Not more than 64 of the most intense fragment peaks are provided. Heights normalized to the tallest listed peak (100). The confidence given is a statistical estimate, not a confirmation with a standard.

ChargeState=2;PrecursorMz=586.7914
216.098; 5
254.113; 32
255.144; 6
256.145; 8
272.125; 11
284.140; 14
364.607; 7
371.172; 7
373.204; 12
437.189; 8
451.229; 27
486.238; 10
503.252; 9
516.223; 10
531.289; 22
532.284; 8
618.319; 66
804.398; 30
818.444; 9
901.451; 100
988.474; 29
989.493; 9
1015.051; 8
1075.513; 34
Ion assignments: y5 at 531.289 | y6 at 618.319 | y7 at 804.398 | y8 at 901.451 | y8(2+) at 451.229 | y9 at 988.474 | y10 at 1075.513 | b3 at 272.125 | y2-NH3 at 255.144 | b3-H2O at 254.113 | int. PW-CO at 256.145 | int. PW at 284.140 | int. SPW at 371.172
Sequences that fit:
- PSSPWSSTAPR, probability 0.99
Mods: none
Monoisotopic mass: 1171.5622 Da
Mass error: +5.2 ppm
Matched intensity: 80%
Backbone bonds with an ion: 6 of 10
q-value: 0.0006
Species: Homo sapiens
Neutral mass: 1171.568 Da

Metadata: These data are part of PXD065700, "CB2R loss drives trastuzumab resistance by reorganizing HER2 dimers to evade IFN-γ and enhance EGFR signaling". This sample is of Homo sapiens origin. Sample conditions: strain: HEK293T; material: cells; genotype: HER2 and HA-CB2R overexpression. The protein sample was treated with trypsin for digestion. The fragmentation method was HCD, and the measurements were made on Q Exactive.